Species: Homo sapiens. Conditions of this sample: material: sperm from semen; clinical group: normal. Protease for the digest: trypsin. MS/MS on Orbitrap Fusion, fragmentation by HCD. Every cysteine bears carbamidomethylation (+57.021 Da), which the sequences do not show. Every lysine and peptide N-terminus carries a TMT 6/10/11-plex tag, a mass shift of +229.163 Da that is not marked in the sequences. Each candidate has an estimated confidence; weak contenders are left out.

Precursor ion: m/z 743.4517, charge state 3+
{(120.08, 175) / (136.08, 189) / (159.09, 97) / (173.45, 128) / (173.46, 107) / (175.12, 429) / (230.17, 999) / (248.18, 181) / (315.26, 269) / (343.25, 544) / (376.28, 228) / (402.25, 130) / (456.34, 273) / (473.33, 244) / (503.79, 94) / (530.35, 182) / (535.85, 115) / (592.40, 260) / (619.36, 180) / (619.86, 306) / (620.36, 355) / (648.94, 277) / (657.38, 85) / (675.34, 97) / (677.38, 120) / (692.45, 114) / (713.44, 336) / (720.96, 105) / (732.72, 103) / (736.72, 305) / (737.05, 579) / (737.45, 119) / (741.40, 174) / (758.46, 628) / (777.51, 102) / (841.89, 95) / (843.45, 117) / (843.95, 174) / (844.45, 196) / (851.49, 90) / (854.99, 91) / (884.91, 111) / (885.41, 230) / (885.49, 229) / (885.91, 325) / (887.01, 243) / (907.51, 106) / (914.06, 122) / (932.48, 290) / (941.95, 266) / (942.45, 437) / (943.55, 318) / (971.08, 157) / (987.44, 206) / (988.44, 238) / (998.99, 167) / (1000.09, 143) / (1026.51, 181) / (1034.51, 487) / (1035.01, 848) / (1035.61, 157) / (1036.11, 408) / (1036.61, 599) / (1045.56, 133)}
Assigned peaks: 175.12 (y(1)), 402.25 (y(3)), 675.34 (y(6)), 932.48 (y(9)), 1045.56 (y(10)), 758.46 (y(12)^2+), 851.49 (y(14)^2+), 887.01 (y(15)^2+), 943.55 (y(16)^2+), 343.25 (b(1)), 456.34 (b(2)), 713.44 (b(5)), 535.85 (b(6)^2+), 592.40 (b(7)^2+), 648.94 (b(8)^2+), 692.45 (b(9)^2+), 720.96 (b(10)^2+), 777.51 (b(11)^2+), 914.06 (b(14)^2+), 971.08 (b(15)^2+), 315.26 (a(1)), 737.45 (parent-H2O^3+), 230.17 (whole tag)
Rank 1: LIAADKLISGLGSENIR
Match confidence: 0.99
Precursor mass error: +1.2 ppm
Intensity explained: 39%
Source protein: Dynein axonemal heavy chain 10 (DNAH10, Q8IVF4)
Position in protein: 3317-3333
Species: Homo sapiens
Measured neutral mass: 2227.333 Da
Order taken from the database: A4-D5, G12-E14